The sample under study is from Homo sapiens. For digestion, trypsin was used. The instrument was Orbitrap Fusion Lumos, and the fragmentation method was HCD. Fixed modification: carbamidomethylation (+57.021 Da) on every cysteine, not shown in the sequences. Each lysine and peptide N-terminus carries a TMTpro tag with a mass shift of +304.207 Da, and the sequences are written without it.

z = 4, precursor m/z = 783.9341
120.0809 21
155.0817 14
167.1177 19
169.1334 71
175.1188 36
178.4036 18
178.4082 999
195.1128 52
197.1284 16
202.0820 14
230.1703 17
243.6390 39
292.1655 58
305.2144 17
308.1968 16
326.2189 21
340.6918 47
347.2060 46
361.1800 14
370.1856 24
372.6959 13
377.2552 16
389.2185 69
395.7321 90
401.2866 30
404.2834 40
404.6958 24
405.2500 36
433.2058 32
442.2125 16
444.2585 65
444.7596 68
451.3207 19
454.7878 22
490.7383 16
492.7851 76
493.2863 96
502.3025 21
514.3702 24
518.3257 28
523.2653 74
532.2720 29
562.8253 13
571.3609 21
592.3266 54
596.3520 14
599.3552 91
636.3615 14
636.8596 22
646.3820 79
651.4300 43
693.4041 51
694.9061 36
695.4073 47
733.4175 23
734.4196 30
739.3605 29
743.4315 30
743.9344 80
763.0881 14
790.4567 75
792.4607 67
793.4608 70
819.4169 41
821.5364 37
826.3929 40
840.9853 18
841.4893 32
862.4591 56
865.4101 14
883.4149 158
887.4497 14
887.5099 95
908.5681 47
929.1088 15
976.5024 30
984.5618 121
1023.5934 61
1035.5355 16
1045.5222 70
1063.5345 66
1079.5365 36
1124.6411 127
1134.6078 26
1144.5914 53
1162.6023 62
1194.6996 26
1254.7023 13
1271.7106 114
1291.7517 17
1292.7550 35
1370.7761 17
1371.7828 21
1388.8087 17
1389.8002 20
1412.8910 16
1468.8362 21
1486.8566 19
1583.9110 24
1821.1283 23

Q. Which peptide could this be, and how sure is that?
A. VNQSENSVPPPPPPPPPLPPPPPNPIR
Probability correct: 99%

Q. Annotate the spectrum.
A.
m/z 175.12: y1
m/z 596.35: y5
m/z 693.40: y6
m/z 347.21: y6++
m/z 790.46: y7
m/z 395.73: y7++
m/z 887.51: y8
m/z 444.26: y8++
m/z 984.56: y9
m/z 492.79: y9++
m/z 1194.70: y11
m/z 1291.75: y12
m/z 1388.81: y13
m/z 694.91: y13++
m/z 743.43: y14++
m/z 404.28: b1
m/z 518.33: b2
m/z 646.38: b3
m/z 733.42: b4
m/z 862.46: b5
m/z 976.50: b6
m/z 1063.53: b7
m/z 1162.60: b8
m/z 1371.78: y13-NH3
m/z 1468.84: y14-NH3
m/z 1045.52: b7-H2O
m/z 1144.59: b8-H2O
m/z 1035.54: a7
m/z 1134.61: a8
m/z 292.17: int(PPP)
m/z 308.20: int(PPL)
m/z 389.22: int(PPPP)
m/z 405.25: int(PPPL)
m/z 502.30: int(PPPPL)
m/z 599.36: int(PPPPPL)
m/z 305.21: cleaved tag
m/z 444.76: y8++ M+1
m/z 695.41: y13++ M+1
m/z 1389.80: y13 M+1
Probable co-eluting peptide: TGEM(ox)SGPVFTDSGIHIILR (3+), giving y3 401.29, y4 514.37, b3 592.33, y5 651.43, b4 739.36, y7 821.54, b5 826.39, b6 883.41, y8 908.57, y9 1023.59, b8 1079.54, y10 1124.64, y11 1271.71, y12 1370.78